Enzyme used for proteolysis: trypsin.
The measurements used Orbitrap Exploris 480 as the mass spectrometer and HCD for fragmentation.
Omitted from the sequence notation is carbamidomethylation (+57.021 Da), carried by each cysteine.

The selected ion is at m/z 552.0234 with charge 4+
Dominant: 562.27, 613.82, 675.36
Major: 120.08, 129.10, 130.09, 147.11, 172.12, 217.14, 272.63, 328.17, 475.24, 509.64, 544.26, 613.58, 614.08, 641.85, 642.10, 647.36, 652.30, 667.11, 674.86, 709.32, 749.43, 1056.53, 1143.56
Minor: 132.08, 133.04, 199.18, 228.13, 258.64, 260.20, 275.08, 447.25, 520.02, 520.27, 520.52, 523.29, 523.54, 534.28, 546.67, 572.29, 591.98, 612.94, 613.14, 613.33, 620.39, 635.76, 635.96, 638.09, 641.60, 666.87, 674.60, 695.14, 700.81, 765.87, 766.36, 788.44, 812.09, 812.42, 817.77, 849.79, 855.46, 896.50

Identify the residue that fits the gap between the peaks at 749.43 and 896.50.
The step is 147.07; phenylalanine (F) has residue mass 147.07 and matches it.

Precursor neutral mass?
Evaluating 4 × (m/z − 1.00728) gives 2204.064 Da.

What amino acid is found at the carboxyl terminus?
Residue: lysine (K).

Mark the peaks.
147.11: y1 +K | 260.20: y2 +L | 620.39: y5 +GRF | 749.43: y6 +E | 896.50: y7 +F | 1056.53: y8 +C | 1143.56: y9 +S | 572.29: y9++ | 652.30: y10++ +C | 709.32: y11++ +N | 765.87: y12++ +L | 328.17: b3 +RGN | 475.24: b4 +F | 562.27: b5 +S | 675.36: b6 +I | 788.44: b7 +L | 129.10: y1-H2O | 130.09: y1-NH3 | 700.81: y11-NH3++ | 544.26: b5-H2O | 272.63: b5-H2O++ | 447.25: a4 | 534.28: a5 | 647.36: a6 | 228.13: int LN | 275.08: int NC | 120.08: F immonium | 133.04: C(cam) immonium | 766.36: y12++ 13C

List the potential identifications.
RGNFSILNCSCFEGRFLK, probability 99%